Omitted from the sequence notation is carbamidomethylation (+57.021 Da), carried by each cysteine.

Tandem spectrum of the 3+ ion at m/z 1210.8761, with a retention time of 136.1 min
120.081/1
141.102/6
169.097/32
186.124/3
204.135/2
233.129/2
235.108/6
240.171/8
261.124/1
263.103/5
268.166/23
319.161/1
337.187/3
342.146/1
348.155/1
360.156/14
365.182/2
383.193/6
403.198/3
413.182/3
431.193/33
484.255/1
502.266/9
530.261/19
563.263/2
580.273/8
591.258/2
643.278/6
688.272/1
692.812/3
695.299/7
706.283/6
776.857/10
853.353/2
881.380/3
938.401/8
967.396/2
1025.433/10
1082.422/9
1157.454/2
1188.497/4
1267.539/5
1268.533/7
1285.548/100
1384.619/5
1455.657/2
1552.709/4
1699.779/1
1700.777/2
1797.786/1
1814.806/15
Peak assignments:
120.081,imm(F)
169.097,b2-H2O
186.124,y2-H2O
204.135,y2
233.129,internal PY-CO
235.108,internal DF-CO
261.124,internal PY
263.103,internal DF
268.166,internal PAV
319.161,y3
348.155,y6^2
360.156,internal DFP
431.193,internal DFPA
580.273,y5
591.258,internal PYSGW
643.278,y11^2
692.812,y12^2
695.299,y6
706.283,internal PYSGWD
776.857,y14^2
881.380,y7
938.401,y8
1025.433,y9
1188.497,y10
1267.539,y11-H2O
1268.533,y11-NH3
1285.548,y11
1384.619,y12
1455.657,y13
1552.709,y14
1699.779,y15
1700.777,y15 13C
1797.786,y16-NH3
1814.806,y16
Candidates, best first:
#1 VSAGTSSTCGSYFNPGSRDFPAVPYSGWDFNDGK | 90%
Modifications: only the fixed ones; Molecular formula: C160H224N42O54S; Theoretical neutral mass: 3629.5794 Da; Precursor error: +7.5 ppm; Bonds covered: 14 of 33; Measured neutral mass: 3629.606 Da; Order not fixed by the main ion series: V1-R18, F30-N31, G33-K34

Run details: Taxonomy: Homo sapiens. The study compares the metaproteome (human and bacterial proteins) of chewing-stimulated saliva from patients with periodontitis, patients with dental caries and orally healthy individuals, with 10 subjects per group. Each saliva sample was analysed once by shotgun proteomics. Which fragmentation method? HCD.